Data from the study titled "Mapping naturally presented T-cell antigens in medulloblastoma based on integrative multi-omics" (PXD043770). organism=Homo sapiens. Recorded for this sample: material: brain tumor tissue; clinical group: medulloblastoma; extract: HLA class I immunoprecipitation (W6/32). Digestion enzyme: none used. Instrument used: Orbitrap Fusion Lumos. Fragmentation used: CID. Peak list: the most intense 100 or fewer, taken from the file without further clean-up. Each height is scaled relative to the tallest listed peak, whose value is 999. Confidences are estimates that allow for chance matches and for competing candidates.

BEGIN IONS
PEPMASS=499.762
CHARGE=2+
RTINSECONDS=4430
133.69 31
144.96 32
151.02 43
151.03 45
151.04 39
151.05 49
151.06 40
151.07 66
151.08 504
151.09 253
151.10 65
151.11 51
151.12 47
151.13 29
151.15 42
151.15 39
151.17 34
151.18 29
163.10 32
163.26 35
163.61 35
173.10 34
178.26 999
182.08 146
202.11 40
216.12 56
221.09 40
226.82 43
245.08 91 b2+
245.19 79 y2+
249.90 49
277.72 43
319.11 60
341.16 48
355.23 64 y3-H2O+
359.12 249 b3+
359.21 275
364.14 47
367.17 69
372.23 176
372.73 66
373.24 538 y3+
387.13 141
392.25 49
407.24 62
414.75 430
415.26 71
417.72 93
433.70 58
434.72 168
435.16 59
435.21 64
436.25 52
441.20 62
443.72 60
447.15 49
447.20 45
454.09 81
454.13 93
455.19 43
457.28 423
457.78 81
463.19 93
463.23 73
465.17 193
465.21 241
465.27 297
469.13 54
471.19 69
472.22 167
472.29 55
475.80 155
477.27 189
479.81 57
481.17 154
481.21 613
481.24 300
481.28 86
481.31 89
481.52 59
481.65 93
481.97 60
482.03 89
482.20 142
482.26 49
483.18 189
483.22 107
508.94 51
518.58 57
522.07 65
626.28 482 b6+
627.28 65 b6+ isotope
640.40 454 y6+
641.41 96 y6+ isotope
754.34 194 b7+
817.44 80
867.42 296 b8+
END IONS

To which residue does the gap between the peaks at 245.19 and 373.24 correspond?
A residue mass of 128.06, that of glutamine (Q), matches the observed gap of 128.05.

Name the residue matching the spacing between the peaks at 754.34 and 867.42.
They sit 113.08 apart, and that matches leucine or isoleucine (L/I) (residue mass 113.08).

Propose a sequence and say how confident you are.
DENPGLQLI
How sure: very high, 99%

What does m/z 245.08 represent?
The ion b2+ accounts for m/z 245.08: the first 2 residues (DE), charge 1+.